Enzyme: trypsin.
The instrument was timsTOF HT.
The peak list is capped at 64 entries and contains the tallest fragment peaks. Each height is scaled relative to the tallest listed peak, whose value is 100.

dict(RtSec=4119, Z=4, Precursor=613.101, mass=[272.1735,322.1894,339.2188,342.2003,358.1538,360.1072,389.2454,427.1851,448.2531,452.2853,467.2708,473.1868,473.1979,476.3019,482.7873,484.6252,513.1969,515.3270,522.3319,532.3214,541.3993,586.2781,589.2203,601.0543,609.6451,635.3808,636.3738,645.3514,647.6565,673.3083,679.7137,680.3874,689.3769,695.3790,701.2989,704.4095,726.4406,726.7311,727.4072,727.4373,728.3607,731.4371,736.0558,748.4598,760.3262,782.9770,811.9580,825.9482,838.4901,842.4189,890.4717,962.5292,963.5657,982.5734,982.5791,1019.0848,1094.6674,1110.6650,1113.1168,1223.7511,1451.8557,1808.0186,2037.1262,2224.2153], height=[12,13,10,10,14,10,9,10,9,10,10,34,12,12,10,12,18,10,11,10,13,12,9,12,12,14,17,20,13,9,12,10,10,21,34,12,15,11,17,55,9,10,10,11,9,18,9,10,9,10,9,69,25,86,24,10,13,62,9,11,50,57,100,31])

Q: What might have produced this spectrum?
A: ILWIDDEIDLLKPHIVFLEK
Match confidence: very high

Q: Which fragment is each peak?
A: 635.3808 [y5+]; 748.4598 [y6+]; 982.5734 [y8+]; 1110.6650 [y9+]; 1223.7511 [y10+]; 1451.8557 [y12+]; 726.4406 [y12++]; 484.6252 [y12+++]; 782.9770 [y13++]; 962.5292 [y16++]; 2037.1262 [y17+]; 679.7137 [y17+++]; 731.4371 [y6-NH3+]; 482.7873 [y8-H2O++]; 838.4901 [y14-H2O++]; 342.2003 [int. IDL]; 473.1868 [int. IDDE]; 476.3019 [int. LKPH]

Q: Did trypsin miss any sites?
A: None.